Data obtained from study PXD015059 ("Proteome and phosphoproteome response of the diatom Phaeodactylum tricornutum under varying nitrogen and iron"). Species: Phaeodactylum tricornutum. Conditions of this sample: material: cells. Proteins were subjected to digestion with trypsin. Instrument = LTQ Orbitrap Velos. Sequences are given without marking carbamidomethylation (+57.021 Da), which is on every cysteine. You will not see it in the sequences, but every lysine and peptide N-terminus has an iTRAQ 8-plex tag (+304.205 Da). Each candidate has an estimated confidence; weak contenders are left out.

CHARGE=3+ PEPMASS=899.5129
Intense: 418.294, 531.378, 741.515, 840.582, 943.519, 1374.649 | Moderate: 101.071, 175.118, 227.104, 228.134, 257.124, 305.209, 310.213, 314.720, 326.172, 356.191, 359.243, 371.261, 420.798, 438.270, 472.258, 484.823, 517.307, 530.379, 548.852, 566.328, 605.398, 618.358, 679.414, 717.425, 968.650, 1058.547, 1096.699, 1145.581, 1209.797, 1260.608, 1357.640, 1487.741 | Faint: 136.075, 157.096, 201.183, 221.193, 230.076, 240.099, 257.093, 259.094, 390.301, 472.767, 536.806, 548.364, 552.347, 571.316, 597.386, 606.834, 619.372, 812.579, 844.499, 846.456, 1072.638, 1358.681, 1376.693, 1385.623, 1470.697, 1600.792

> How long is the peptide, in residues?
Its length is 22 residues.

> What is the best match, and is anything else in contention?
{"LIPLVQQLLNDSDPEVTSAALR": 0.99}

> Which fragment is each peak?
101.071 imm. Q | 175.118 y1 | 227.104 internal PE | 228.134 internal VQ | 230.076 internal ND | 257.124 internal QQ | 310.213 internal PLV | 326.172 internal PEV | 356.191 internal VQQ | 359.243 y3 | 390.301 a1 | 418.294 b1 | 438.270 internal PLVQ | 472.258 y9++ | 517.307 y5 | 531.378 b2 | 566.328 internal PLVQQ | 618.358 y6 | 679.414 internal PLVQQL | 717.425 y7 | 741.515 b4 | 840.582 b5 | 846.456 y8 | 943.519 y9 | 968.650 b6 | 1058.547 y10 | 1096.699 b7 | 1145.581 y11 | 1209.797 b8 | 1260.608 y12 | 1357.640 y13-NH3 | 1374.649 y13 | 1470.697 y14-NH3 | 1487.741 y14 | 1600.792 y15

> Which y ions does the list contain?
y1, y3, y5, y6, y7, y8, y9, y10, y11, y12, y13, y14 and y15.

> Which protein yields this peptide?
PDZ domain-containing protein (PTTT1_LOCUS23569, A0A8J9X508), residues 1261 to 1282.